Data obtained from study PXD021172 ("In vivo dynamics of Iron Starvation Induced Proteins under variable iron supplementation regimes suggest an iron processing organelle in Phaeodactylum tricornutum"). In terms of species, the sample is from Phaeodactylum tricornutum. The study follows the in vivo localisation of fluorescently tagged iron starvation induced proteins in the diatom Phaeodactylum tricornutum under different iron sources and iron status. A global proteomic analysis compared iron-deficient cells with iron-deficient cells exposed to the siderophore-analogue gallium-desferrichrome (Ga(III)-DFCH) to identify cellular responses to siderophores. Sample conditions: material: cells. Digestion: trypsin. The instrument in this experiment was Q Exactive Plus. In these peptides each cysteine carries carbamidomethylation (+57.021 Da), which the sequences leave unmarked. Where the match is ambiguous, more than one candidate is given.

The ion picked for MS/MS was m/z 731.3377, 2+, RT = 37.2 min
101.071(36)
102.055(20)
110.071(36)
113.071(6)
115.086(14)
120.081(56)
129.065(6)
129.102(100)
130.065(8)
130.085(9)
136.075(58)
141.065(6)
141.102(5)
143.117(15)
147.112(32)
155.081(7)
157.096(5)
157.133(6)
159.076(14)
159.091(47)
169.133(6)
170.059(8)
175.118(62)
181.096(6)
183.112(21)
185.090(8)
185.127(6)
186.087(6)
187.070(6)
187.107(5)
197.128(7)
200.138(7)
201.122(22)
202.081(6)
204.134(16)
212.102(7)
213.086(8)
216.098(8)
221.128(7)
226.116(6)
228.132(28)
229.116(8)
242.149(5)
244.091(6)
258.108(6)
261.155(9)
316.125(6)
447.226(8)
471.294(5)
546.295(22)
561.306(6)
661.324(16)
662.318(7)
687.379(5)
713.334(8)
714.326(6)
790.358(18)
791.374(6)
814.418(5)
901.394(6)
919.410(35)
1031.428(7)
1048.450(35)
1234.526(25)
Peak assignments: 175.12 y1, 447.23 y4, 546.30 y5, 661.32 y6, 790.36 y7, 919.41 y8, 1048.45 y9, 1234.53 y10, 228.13 b2, 901.39 y8-H2O, 1031.43 y9-NH3, 200.14 a2, 102.06 immonium E, 159.09 immonium W
Sequence: LNWEEEDVNSAR
Match probability: 0.99
Mods: none; Chemical formula: C61H92N18O24; Error: +5.2 ppm; Intensity explained: 34%; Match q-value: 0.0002; Order taken from the database: L1-N2, N9-A11